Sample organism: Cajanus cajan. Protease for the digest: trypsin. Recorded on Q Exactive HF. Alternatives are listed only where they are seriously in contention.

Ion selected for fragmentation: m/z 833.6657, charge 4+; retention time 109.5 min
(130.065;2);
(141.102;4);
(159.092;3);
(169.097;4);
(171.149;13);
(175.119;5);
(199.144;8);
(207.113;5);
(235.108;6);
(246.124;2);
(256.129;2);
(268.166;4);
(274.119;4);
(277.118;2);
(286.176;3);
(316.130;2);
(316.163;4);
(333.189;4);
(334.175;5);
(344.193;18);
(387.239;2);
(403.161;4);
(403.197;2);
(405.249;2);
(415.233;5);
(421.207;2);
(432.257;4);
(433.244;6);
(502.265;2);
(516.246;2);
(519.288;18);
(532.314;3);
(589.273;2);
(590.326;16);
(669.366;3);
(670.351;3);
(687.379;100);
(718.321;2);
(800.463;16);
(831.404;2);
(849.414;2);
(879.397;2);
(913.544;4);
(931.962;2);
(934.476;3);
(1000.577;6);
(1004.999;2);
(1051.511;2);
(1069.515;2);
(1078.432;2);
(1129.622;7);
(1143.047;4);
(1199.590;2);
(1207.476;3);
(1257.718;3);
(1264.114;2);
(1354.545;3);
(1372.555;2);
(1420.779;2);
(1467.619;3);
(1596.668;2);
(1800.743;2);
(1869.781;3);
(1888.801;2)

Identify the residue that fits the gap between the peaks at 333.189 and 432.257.
Taking the difference yields 99.068, in agreement with valine (V), residue mass 99.068.

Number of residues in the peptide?
The peptide is 29 residues long.

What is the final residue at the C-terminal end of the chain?
Arginine, symbol R.

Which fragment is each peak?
{"y1": 175.119, "y3": 333.189, "y4": 432.257, "y5": 519.288, "y6": 590.326, "y7": 687.379, "y7²⁺": 344.193, "y8": 800.463, "y9": 913.544, "y10": 1000.577, "y11": 1129.622, "y12": 1257.718, "y13": 1420.779, "y18²⁺": 1004.999, "y19²⁺": 1069.515, "y20²⁺": 1143.047, "y21²⁺": 1199.590, "y22²⁺": 1264.114, "b2": 199.144, "b3": 286.176, "b4": 433.244, "b5": 532.314, "b8": 934.476, "y3-NH3": 316.163, "y5-NH3": 502.265, "y7-H2O": 669.366, "y7-NH3": 670.351, "y17-NH3²⁺": 931.962, "b3-H2O": 268.166, "b4-H2O": 415.233, "a2": 171.149, "a4": 405.249, "int. PA-CO": 141.102, "int. PA": 169.097, "int. SF-CO": 207.113, "int. SF": 235.108, "int. SW-CO": 246.124, "int. PAS": 256.129, "int. SW": 274.119, "int. FE": 277.118, "int. WE": 316.130, "int. VSF": 334.175, "int. SWE": 403.161, "int. EYK-H2O": 403.197, "int. EYK": 421.207, "int. SWEL": 516.246, "imm(W)": 159.092}

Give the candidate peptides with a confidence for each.
* VVSFVSWELFEEQSDEYKESILPASVSAR (firm)